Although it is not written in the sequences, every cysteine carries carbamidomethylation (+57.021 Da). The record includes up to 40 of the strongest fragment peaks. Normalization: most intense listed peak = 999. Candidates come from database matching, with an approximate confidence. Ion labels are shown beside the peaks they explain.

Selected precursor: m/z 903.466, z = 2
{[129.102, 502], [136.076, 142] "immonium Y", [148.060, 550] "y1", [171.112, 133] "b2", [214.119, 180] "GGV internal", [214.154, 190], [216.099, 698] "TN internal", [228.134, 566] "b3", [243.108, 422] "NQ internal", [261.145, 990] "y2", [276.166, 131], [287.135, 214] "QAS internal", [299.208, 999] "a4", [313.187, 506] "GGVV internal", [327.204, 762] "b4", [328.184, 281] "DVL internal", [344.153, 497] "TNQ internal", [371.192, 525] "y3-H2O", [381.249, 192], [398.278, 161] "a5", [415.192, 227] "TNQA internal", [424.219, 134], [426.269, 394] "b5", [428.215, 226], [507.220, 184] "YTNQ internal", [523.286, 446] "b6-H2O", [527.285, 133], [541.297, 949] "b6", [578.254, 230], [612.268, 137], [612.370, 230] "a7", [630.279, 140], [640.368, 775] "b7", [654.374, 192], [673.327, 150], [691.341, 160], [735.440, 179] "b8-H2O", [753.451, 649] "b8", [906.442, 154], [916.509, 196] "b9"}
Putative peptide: LGGVVDVLYTNQASQLE (confident, 99%)
Mods: none | Calculated mass: 1804.9207 Da | Share of listed intensity explained: 82% | Cleavages seen: 10 of 16 | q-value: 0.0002 | Species: Verticillium dahliae

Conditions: The sample was taken from Verticillium dahliae JR2. The sample: strain: JR2; material: mycelium; medium: potato dextrose medium; time: 72 h growth; extract: GFP-Trap affinity pull-down. Proteins were cut into peptides with trypsin. Spectra were acquired on Q Exactive HF. Charge deconvolution was applied to those fragments whose charge was readable.